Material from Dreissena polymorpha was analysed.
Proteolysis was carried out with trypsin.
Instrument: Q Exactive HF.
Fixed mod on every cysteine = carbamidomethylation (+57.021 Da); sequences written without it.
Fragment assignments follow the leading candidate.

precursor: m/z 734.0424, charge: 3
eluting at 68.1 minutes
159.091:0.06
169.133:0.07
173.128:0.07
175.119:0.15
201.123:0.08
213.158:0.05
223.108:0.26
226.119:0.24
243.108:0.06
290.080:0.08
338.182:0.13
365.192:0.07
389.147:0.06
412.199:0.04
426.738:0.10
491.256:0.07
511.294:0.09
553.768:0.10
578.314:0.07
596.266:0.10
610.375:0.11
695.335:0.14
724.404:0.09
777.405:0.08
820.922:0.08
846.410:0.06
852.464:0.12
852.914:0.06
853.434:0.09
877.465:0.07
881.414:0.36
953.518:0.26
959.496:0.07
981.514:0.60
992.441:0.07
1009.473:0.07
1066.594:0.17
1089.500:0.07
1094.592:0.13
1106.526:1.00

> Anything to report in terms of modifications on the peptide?
No, none to report.

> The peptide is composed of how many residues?
Length: 18 residues.

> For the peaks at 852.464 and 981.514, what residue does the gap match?
A difference of 129.050 is observed; it matches glutamate (E), residue mass 129.043.

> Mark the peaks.
imm W = 159.091, int VT-CO = 173.128, y1 = 175.119, int VT = 201.123, int PQ = 226.119, int NQ = 243.108, y2 = 338.182, int PQW = 412.199, b8(2+) = 426.738, b9(2+) = 491.256, b5 = 511.294, y8(2+) = 553.768, y4 = 596.266, b6 = 610.375, y5 = 695.335, b7 = 724.404, b8 = 852.464, y6 = 881.414, a9 = 953.518, b9 = 981.514, y7-NH3 = 992.441, y7 = 1009.473, a10 = 1066.594, y8-NH3 = 1089.500, b10 = 1094.592, y8 = 1106.526

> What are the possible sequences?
{"GRPVTVNQEIPQWVEEYR": "99%"}

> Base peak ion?
m/z 1106.526 is labelled y8, which refers to the last 8 residues (PQWVEEYR), charge 1+.